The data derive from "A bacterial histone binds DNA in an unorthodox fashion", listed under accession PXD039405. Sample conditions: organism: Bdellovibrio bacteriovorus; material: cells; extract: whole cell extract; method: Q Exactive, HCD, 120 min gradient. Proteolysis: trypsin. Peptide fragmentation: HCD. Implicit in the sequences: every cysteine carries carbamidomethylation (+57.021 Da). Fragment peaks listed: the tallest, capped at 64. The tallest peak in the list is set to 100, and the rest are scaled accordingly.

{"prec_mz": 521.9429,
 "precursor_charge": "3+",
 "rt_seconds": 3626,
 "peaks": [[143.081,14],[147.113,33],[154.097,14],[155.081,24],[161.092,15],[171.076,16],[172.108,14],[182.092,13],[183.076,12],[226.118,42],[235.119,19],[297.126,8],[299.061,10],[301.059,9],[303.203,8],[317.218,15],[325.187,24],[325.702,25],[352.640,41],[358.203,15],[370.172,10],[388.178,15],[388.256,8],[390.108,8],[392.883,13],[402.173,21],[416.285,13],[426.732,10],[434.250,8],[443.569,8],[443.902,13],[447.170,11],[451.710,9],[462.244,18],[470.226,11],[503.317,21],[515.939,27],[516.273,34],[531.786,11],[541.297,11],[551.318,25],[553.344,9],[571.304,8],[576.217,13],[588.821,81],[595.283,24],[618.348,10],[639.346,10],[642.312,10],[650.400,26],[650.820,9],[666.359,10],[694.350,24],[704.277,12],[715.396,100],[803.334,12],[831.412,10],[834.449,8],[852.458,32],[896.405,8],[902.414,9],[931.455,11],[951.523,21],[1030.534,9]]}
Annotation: 147.113 is y1; 172.108 is a2; 182.092 is b2-H2O; 183.076 is b2-NH3; 226.118 is internal-PQ; 235.119 is internal-HP; 303.203 is y3; 325.187 is internal-PQV; 358.203 is y7 2+; 370.172 is b4-H2O; 388.178 is b4; 426.732 is y8 2+; 462.244 is internal-PQVH; 470.226 is internal-PDLSG; 503.317 is y5; 515.939 is p-H2O 3+; 516.273 is p-H2O 3+ M+1; 531.786 is y10-NH3 2+; 588.821 is y11 2+; 595.283 is b6-H2O; 618.348 is y6; 639.346 is y12 2+; 650.820 is b13-H2O 2+; 694.350 is b7-H2O; 715.396 is y7; 831.412 is b8-H2O; 834.449 is y8-H2O; 852.458 is y8; 951.523 is y9
Possible sequences: {"QASTPQVHPDLSGVK": 0.98}
Chemical formula: C67H110N20O23 | Share of listed intensity explained: 58% | Bonds covered: 9 of 14 | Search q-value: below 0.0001 | From protein: J domain-containing protein (Bd1136, Q6MNU7) | Neutral mass: 1562.807 Da | Residues the ladder does not order: Q1-S3, P5-Q6, L11-S12, G13-V14
Another precursor seems to contribute: HGDHEQVVFCNDPHVGLK, 4+, precursor 522.75. Ions: 317.218 is y3; 416.285 is y4; 447.170 is b4; 553.344 is y5; 576.217 is b5; 650.400 is y6; 704.277 is b6; 902.414 is b8